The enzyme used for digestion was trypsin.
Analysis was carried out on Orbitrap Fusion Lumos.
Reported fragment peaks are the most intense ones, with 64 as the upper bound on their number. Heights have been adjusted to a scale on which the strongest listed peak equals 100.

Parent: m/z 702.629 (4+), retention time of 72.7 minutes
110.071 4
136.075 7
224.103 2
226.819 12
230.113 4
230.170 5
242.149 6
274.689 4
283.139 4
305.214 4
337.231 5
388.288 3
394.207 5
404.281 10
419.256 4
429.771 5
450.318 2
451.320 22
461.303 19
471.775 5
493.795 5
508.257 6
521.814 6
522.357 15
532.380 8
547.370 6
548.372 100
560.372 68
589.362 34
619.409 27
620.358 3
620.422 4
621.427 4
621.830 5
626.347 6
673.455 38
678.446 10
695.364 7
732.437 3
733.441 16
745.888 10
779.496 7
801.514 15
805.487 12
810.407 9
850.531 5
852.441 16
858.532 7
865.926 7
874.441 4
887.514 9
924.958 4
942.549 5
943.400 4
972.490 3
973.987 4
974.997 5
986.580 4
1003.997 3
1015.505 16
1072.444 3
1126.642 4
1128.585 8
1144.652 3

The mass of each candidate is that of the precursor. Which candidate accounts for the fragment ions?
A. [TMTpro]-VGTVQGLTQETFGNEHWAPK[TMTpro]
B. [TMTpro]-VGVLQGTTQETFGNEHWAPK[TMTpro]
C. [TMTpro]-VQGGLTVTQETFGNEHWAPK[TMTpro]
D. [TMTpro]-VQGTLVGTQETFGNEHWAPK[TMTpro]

Best fit: B
Matched b and y fragment ions: 15 for A, 20 for B, 15 for C and 15 for D.

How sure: confident, 99%
Fragment ions: 110.071 [imm. H], 230.113 [internal TQ], 242.149 [internal LQ], 274.689 [y_2^2+], 305.214 [whole tag], 404.281 [b_1], 451.320 [y_1], 461.303 [b_2], 471.775 [y_5^2+], 532.380 [a_3], 548.372 [y_2], 560.372 [b_3], 619.409 [y_3], 621.830 [y_8^2+], 673.455 [b_4], 695.364 [y_9^2+], 745.888 [y_10^2+], 801.514 [b_5], 805.487 [y_4], 810.407 [y_11^2+], 858.532 [b_6], 865.926 [y_12-NH3^2+], 874.441 [y_12^2+], 924.958 [y_13^2+], 942.549 [y_5], 1003.997 [y_15^2+]
Further peaks fit a co-eluting peptide: [TMTpro]-LVSEPGVGTIATGVAK[TMTpro] (3+), giving 522.357 [y_2], 621.427 [y_3], 678.446 [y_4], 733.441 [b_4], 779.496 [y_5], 850.531 [y_6], 887.514 [b_6], 986.580 [b_7], 1144.652 [b_9]